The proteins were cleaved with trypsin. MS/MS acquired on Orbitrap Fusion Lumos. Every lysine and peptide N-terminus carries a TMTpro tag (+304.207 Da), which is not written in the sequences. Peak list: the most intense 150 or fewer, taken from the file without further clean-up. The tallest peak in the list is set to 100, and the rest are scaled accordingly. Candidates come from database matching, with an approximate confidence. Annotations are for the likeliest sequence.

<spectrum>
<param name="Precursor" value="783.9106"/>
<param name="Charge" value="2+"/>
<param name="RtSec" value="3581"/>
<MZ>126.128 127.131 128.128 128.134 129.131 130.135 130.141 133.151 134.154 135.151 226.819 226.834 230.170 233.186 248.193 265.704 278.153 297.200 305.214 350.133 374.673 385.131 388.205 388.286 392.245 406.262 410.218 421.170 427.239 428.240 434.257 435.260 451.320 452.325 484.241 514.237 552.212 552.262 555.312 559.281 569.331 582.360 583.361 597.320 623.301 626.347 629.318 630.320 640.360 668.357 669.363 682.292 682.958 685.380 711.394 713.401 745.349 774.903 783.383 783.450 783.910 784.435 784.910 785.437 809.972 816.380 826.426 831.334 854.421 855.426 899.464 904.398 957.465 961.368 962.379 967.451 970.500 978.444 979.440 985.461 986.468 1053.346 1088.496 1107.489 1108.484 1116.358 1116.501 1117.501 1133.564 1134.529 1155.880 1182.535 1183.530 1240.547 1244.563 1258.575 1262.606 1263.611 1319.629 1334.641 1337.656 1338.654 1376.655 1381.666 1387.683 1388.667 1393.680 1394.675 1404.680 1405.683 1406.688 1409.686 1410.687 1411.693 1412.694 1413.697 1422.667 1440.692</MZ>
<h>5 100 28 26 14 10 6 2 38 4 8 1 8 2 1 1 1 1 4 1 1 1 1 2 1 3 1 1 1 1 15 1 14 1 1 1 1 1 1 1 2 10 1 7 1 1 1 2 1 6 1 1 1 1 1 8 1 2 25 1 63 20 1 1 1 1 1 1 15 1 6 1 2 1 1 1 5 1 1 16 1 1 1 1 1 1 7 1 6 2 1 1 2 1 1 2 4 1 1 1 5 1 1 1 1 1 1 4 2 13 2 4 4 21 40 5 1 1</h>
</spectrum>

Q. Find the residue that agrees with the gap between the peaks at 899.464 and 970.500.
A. The gap equals 71.036 and corresponds to alanine (A), which has a residue mass of 71.037.

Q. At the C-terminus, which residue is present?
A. It is lysine (K).

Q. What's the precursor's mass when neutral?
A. 1565.807 Da = 2 × (m/z − 1.00728).

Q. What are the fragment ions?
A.
451.320 y1 +K
582.360 y2 +M
713.401 y3 +M
899.464 y5 +DA
970.500 y6 +A
1133.564 y7 +Y
434.257 b1 +E
597.320 b2 +Y
668.357 b3 +A
854.421 b5 +DA
985.461 b6 +M
1116.501 b7 +M
967.451 b6-18
406.262 a1
640.360 a3
826.426 a5
957.465 a6
774.903 precursor-18^2
783.910 precursor^2
350.133 int YAD
421.170 int YADA
305.214 whole tag
126.128 tag reporter
127.131 tag reporter
128.128 tag reporter
128.134 tag reporter
129.131 tag reporter
130.135 tag reporter
130.141 tag reporter
133.151 tag reporter
134.154 tag reporter
135.151 tag reporter
435.260 b1+i
452.325 y1+i
583.361 y2+i
669.363 b3+i
855.426 b5+i
986.468 b6+i
1117.501 b7+i

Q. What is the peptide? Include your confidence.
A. EYADAMMK 0.98

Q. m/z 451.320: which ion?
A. m/z 451.320 is labelled y1, which refers to the last residue (K), charge 1+.

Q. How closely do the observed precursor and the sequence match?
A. Error -0.8 ppm vs. calculated m/z 783.9112.